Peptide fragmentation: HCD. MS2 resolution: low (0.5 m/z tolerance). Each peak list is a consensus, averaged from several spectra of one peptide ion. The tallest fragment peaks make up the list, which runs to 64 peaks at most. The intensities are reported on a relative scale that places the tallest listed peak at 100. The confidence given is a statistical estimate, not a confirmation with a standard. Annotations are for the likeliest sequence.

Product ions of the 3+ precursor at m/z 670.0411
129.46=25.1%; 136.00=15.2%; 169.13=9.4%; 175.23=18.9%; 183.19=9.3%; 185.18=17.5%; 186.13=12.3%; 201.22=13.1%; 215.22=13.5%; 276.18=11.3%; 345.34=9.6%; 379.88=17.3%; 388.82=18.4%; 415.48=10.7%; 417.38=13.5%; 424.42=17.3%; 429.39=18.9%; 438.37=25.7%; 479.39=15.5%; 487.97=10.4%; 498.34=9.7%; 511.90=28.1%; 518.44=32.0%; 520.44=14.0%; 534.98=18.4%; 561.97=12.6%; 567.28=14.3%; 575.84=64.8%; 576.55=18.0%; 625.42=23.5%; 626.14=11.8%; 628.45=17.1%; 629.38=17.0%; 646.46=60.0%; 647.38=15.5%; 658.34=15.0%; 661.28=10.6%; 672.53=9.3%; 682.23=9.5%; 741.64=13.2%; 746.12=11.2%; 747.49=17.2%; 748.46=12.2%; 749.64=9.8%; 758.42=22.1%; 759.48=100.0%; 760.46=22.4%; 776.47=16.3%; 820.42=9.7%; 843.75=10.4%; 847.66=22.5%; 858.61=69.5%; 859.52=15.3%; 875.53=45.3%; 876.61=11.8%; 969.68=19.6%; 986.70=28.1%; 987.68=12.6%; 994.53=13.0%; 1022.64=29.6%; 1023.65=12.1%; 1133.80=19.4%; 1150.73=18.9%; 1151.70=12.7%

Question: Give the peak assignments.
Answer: y1 (175.23) | y3 (417.38) | y4 (518.44) | y5 (646.46) | y6 (759.48) | y7 (858.61) | y8 (986.70) | y9 (1133.80) | y14(2+) (843.75) | b4 (479.39) | b6(2+) (345.34) | b7 (776.47) | b7(2+) (388.82) | b8 (875.53) | b8(2+) (438.37) | b9 (1022.64) | b9(2+) (511.90) | b10 (1150.73) | b10(2+) (575.84) | b11(2+) (625.42) | b12(2+) (682.23) | b13(2+) (746.12) | y5-H2O (628.45) | y8-NH3 (969.68) | b2-NH3 (169.13) | b8-H2O(2+) (429.39) | y5 M+1 (647.38) | y6 M+1 (760.46) | y7 M+1 (859.52) | b8 M+1 (876.61) | y8 M+1 (987.68) | b9 M+1 (1023.65) | b10 M+1 (1151.70)

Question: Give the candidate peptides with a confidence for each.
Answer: GQHRPLSVFQVLQTLER (prob. 0.99)

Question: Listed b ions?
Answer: b4, b6, b7, b8, b9, b10, b11, b12 and b13.